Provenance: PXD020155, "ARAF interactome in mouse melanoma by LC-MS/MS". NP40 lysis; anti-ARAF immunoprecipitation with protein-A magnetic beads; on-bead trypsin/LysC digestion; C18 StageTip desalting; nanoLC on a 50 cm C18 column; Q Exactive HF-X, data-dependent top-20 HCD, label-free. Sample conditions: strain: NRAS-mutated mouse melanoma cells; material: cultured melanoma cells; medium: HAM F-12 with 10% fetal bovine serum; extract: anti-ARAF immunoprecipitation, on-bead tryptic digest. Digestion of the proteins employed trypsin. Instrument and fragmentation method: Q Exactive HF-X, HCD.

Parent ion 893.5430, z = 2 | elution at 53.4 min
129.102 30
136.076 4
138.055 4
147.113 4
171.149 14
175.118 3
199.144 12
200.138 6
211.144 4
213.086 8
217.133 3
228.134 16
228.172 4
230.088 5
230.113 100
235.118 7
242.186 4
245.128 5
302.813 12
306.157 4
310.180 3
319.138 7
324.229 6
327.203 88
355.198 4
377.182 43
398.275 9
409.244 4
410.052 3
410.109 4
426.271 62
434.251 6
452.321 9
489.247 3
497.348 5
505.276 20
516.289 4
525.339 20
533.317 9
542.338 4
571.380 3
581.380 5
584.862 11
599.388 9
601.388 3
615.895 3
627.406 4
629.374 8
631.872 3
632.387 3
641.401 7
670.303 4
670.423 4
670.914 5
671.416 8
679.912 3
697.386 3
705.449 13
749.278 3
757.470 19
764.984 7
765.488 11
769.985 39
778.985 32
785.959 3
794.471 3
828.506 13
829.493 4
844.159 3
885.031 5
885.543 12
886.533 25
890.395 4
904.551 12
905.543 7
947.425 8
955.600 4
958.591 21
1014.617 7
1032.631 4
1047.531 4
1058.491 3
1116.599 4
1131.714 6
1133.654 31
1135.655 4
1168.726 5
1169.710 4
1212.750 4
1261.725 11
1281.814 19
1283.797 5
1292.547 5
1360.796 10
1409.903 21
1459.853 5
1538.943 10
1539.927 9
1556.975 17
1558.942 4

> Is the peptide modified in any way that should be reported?
Modifications to report: none.

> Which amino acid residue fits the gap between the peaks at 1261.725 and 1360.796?
Gap of 99.071 observed, consistent with residue mass 99.068 for valine (V).

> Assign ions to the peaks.
171.149 (a2), 199.144 (b2), 200.138 (int(VQ-CO)), 211.144 (int(PL)), 213.086 (y2-NH3), 217.133 (int(FP-CO)), 228.134 (int(VQ)), 228.172 (int(VK)), 230.113 (y2), 235.118 (int(PH)), 242.186 (int(IK)), 245.128 (int(FP)), 306.157 (int(PHA)), 310.180 (b3-NH3), 324.229 (int(PLI)), 327.203 (b3), 377.182 (y3), 398.275 (a4), 409.244 (b4-NH3), 426.271 (b4), 434.251 (int(KPHA)), 452.321 (int(PLIK)), 497.348 (a5), 505.276 (y4), 516.289 (int(PHAPL)), 525.339 (b5), 584.862 (b11++), 599.388 (int(PLIKF)), 629.374 (int(PHAPLI)), 641.401 (b12++), 705.449 (b13++), 769.985 (b14-H2O++), 778.985 (b14++), 785.959 (y14-NH3++), 794.471 (y14++), 828.506 (y7), 885.031 (prec-NH3++), 958.591 (b9), 1116.599 (y10-NH3), 1133.654 (y10), 1168.726 (b11), 1261.725 (y11), 1281.814 (b12), 1360.796 (y12), 1409.903 (b13), 1459.853 (y13), 1538.943 (b14-H2O), 1539.927 (b14-NH3), 1556.975 (b14)

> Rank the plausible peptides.
- VVQVVKPHAPLIKFPN [very high, 99%]

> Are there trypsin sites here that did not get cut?
n = 1; after K13.